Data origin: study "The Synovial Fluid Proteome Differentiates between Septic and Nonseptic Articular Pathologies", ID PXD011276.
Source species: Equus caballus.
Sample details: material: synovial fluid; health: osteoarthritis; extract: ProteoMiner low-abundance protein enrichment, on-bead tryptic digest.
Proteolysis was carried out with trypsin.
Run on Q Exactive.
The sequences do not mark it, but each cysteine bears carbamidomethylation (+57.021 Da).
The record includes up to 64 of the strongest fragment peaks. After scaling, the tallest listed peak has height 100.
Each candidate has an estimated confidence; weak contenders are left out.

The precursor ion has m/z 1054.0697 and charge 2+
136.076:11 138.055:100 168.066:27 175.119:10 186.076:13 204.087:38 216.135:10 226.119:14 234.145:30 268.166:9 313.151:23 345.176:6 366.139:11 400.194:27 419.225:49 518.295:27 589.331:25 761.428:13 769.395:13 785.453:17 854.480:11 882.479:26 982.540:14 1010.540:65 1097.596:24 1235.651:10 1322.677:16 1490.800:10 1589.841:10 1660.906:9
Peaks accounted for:
- 234.15: y2 +SK
- 419.23: y4 +GQ
- 518.30: y5 +V
- 589.33: y6 +A
- 785.45: y8 +PV
- 1097.60: y11 +PQS
- 854.48: y16 2+
- 400.19: b3 +RQD
- 769.40: b6 +QQI
- 882.48: b7 +I
- 1010.54: b8 +Q
- 1235.65: b10 +PQ
- 1322.68: b11 +S
- 1589.84: b14 +PVA
- 216.14: y2-H2O
- 345.18: y3-NH3
- 982.54: y10-H2O
- 226.12: QP internal
- 268.17: PVA internal
- 313.15: PQS internal
Rank 1: RQDQQIIQPQSPVAVGQSK
Assignment confidence: 99%
Elemental formula: C89H151N29O30; Calculated monoisotopic mass: 2106.1182 Da; Precursor error: +3.2 ppm; Protein: Fibronectin (FN1, Q28377)